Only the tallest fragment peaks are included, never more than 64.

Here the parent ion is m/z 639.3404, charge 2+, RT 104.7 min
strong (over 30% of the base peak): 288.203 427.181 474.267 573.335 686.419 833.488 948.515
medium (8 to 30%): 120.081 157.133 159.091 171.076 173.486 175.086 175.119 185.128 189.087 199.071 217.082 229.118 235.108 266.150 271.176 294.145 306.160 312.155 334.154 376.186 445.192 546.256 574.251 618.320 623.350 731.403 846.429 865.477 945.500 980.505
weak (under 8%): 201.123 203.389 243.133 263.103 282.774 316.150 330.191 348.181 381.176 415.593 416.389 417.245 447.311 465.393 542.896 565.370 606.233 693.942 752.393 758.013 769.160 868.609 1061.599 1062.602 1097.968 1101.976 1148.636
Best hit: ESIDFLVGEIR - 0.99
Formula: C57H92N14O19; Calculated mass: 1276.6663 Da; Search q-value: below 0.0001; Protein's organism: Chlamydomonas reinhardtii; Neutral mass: 1276.666 Da
Assigned peaks: y1 (175.119), y2 (288.203), y3 (417.245), y4 (474.267), y5 (573.335), y6 (686.419), y7 (833.488), y8 (948.515), y9 (1061.599), y10 (1148.636), b2 (217.082), b4 (445.192), y2-17 (271.176), b2-18 (199.071), b3-18 (312.155), b4-18 (427.181), b5-18 (574.251), a2 (189.087), internal SI (201.123), internal ID (229.118), internal DF-28 (235.108), internal EI (243.133), internal DF (263.103), internal SID (316.150), internal IDF (376.186), imm F (120.081), y9+i (1062.602)
Probable co-eluting peptide: FWVDLGADSLR/2 at m/z 639.83, with b2 (334.154), y6 (618.320), y7 (731.403), y8 (846.429), y9 (945.500)

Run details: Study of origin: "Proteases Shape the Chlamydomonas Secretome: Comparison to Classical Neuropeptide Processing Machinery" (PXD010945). Organism: Chlamydomonas reinhardtii. Experimental condition: material: soluble secretome of mating gametes; extract: SDS-PAGE gel slice, tryptic digest. The peptides come from proteins digested with trypsin. Acquisition was done on Orbitrap Fusion.